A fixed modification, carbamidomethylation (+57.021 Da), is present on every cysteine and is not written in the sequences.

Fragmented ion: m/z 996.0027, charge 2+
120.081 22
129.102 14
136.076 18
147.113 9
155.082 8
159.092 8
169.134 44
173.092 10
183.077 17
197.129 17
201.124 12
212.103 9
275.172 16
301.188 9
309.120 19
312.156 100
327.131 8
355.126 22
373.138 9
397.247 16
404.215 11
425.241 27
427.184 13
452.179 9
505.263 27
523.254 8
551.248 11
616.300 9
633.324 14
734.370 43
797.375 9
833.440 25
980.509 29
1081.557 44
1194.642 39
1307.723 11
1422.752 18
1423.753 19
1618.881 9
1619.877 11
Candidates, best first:
* EAGDPVDILTFVTQTEGAK, very high, 99%
Modifications: none
Error: +0.7 ppm
Backbone bonds with an ion: 13 of 18
Source protein: Apolipoprotein B-100 isoform X2 (APOB, A0A6J2F921)
Position in protein: 1021-1039
Species: Zalophus californianus
Observed mass: 1989.991 Da
Stretches of unproven order: E1-D4, P5-V6, G17-A18
Peak identities:
- imm. F, 120.081
- y1-H2O, 129.102
- y1, 147.113
- int(PV-CO), 169.134
- a2, 173.092
- b2-H2O, 183.077
- int(PV), 197.129
- y2-NH3, 201.124
- y3, 275.172
- int(DPV), 312.156
- b4-H2O, 355.126
- b4, 373.138
- y4, 404.215
- int(PVDI), 425.241
- int(DPVD), 427.184
- b5-H2O, 452.179
- y5, 505.263
- b6-H2O, 551.248
- y6-NH3, 616.300
- y6, 633.324
- y7, 734.370
- b8, 797.375
- y8, 833.440
- y9, 980.509
- y10, 1081.557
- y11, 1194.642
- y12, 1307.723
- y13, 1422.752
- y13 13C, 1423.753
- y15, 1618.881
- y15 13C, 1619.877

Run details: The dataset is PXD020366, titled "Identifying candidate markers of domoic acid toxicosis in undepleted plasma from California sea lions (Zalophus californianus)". Taxonomy: Zalophus californianus. Digestion was done with trypsin. Instrument for these spectra: Orbitrap Fusion Lumos.